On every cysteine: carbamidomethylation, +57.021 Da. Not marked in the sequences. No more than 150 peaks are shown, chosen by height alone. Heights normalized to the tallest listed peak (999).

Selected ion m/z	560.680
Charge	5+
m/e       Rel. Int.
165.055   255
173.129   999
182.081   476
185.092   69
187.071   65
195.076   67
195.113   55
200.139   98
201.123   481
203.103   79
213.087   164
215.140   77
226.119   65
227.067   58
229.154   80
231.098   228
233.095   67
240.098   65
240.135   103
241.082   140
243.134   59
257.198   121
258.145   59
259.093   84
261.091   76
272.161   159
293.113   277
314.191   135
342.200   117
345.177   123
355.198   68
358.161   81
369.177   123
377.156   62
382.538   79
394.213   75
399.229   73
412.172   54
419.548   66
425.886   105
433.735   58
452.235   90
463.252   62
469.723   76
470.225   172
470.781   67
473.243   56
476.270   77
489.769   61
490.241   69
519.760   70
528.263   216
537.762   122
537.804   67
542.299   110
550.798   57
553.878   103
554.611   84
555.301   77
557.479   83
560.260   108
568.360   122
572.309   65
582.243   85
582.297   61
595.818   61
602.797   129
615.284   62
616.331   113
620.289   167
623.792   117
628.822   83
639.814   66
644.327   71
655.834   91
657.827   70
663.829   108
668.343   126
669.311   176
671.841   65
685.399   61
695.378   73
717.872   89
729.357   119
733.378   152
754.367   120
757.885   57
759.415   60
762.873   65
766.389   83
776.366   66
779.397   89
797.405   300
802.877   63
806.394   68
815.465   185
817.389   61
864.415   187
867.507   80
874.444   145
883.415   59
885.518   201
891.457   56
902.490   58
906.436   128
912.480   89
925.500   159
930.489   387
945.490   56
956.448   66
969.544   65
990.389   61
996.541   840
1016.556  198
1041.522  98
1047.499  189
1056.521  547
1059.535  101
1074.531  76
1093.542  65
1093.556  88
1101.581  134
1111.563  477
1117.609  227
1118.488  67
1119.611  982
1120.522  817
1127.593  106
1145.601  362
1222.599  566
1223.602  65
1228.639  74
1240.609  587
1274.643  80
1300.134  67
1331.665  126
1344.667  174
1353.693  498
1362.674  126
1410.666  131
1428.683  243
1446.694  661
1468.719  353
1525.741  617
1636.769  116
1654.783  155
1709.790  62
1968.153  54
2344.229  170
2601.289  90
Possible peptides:
1. SLKKGNKEMEEGDIEDAKKKETEY | 99%
Modified residues: none
Elemental formula: C118H195N31O45S
Theoretical neutral mass: 2798.3644 Da
Bonds covered: 15 of 23
Protein match: Intramembrane protease 2 (imp-2, P49049)
Protein's organism: Caenorhabditis elegans
Neutral mass: 2798.364 Da
Order not shown by the fragments: S1-L2, K3-E8, K20-E21, T22-E23
Identified fragments: 173.129 [a2], 996.541 [y8], 1446.694 [b13], 1525.741 [y13], 1240.609 [y10], 1222.599 [y10-H2O], 1353.693 [y11], 201.123 [b2], 1111.563 [y9], 182.081 [y1], 1145.601 [b10], 1468.719 [y12], 797.405 [y6], 293.113 [y2-H2O], 1428.683 [b13-H2O], 231.098 [internal-ET], 1117.609 [a10], 885.518 [b8], 1016.556 [b9], 669.311 [y5], 213.087 [internal-ET-H2O], 925.500 [y7], 1654.783 [y14], 241.082 [internal-EE-H2O], 668.343 [y11-H2O++], 1331.665 [b12], 257.198 [internal-KK], 754.367 [y13-H2O++], 1636.769 [y14-H2O], 1127.593 [b10-H2O], 240.135 [internal-KE-H2O], 200.139 [internal-AK], 2601.289 [b23-NH3], 779.397 [y6-H2O], 1093.556 [y9-H2O], 259.093 [internal-EE], 628.822 [b11-H2O++], 358.161 [internal-DIE], 867.507 [b8-H2O], 1274.643 [b11], 382.538 [b10+++], 203.103 [internal-ET-CO], 215.140 [internal-IE-CO], 261.091 [internal-EM], 657.827 [b12-NH3++], 490.241 [y12+++], 233.095 [internal-EM-CO], 1300.134 [y22++], 187.071 [internal-EG], 1223.602 [y10-H2O isotope], 463.252 [y7++], 489.769 [y8-H2O++], 883.415 [y15-H2O++], 243.134 [internal-IE], 258.145 [internal-KE], 412.172 [y3]

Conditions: Sample organism: Caenorhabditis elegans. Conditions of this sample: strain: syp-4::ha(ie29); gfp::cosa-1(meIs8); genotype: HA-tagged SYP-4, GFP-tagged COSA-1; material: meiotic nuclei from germline; time: young adult (48 hours after L1); medium: peptone-enriched nematode growth medium with E. coli OP50; treatment: bait: anti-HA antibody (SYP-4::HA); extract: anti-HA immunoprecipitation, in-gel digestion. The peptides come from proteins digested with chymotrypsin.